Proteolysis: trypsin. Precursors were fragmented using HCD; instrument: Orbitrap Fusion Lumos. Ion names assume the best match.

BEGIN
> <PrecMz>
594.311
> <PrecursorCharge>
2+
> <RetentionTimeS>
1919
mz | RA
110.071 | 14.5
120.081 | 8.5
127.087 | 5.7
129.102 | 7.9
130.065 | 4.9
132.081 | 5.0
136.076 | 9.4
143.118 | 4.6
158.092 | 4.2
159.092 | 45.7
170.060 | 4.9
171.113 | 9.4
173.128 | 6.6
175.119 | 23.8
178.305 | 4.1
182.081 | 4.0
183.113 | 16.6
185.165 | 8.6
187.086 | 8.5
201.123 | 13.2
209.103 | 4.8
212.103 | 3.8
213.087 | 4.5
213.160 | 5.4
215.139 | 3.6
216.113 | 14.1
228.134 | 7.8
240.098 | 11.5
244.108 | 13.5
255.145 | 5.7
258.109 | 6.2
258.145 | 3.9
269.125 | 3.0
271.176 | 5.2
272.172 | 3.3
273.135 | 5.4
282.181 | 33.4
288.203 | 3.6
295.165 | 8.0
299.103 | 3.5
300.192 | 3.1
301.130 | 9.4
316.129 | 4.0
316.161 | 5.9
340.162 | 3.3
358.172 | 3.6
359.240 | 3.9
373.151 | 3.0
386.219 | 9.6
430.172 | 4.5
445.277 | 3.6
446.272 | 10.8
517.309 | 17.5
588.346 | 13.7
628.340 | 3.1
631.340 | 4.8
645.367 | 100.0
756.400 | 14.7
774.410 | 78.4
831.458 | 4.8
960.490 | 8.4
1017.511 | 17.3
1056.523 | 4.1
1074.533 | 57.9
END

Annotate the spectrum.
y1+ at 175.119, y2+ at 288.203, y3+ at 359.240, y4+ at 446.272, y5+ at 517.309, y6+ at 588.346, y7+ at 645.367, y8+ at 774.410, y9+ at 960.490, y10+ at 1017.511, y11+ at 1074.533, b2+ at 171.113, b3+ at 228.134, y1-NH3+ at 158.092, y2-NH3+ at 271.176, y7-NH3+ at 628.340, y8-H2O+ at 756.400, y11-H2O+ at 1056.523, a2+ at 143.118, internal GW-CO at 216.113, internal EGA-H2O at 240.098, internal GW at 244.108, internal EGA at 258.109, internal GGW at 301.130, internal WE at 316.129, internal GWE at 373.151, internal GGWE at 430.172, W immonium at 159.092

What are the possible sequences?
1. IGGWEGAASAIR - 99%